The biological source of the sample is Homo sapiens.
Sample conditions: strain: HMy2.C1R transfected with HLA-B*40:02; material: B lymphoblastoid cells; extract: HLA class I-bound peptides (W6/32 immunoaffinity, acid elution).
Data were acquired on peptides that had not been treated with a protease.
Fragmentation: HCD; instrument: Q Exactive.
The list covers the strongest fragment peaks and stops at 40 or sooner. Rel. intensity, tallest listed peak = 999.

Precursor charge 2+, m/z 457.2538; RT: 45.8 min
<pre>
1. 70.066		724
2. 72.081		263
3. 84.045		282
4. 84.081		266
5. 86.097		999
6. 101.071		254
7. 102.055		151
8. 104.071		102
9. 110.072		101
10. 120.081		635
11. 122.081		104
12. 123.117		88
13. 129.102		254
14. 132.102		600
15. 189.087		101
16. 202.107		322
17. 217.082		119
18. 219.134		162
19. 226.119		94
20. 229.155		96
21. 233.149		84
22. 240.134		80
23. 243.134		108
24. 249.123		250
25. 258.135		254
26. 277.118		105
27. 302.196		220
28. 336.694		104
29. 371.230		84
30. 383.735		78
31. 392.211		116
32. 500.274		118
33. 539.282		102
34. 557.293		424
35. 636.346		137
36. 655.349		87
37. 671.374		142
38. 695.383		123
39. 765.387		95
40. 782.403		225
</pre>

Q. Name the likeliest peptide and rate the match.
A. KELEGPQI
Estimated confidence: very likely, 95%

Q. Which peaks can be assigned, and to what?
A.
mz,ion
70.066,imm P
84.045,imm E-H2O
84.081,imm K-NH3
86.097,imm L/I
101.071,imm Q
102.055,imm E
132.102,y1
226.119,PQ internal
240.134,b2-H2O
243.134,y2-NH3
371.230,b3
500.274,b4
539.282,b5-H2O
557.293,b5
765.387,b7-NH3
782.403,b7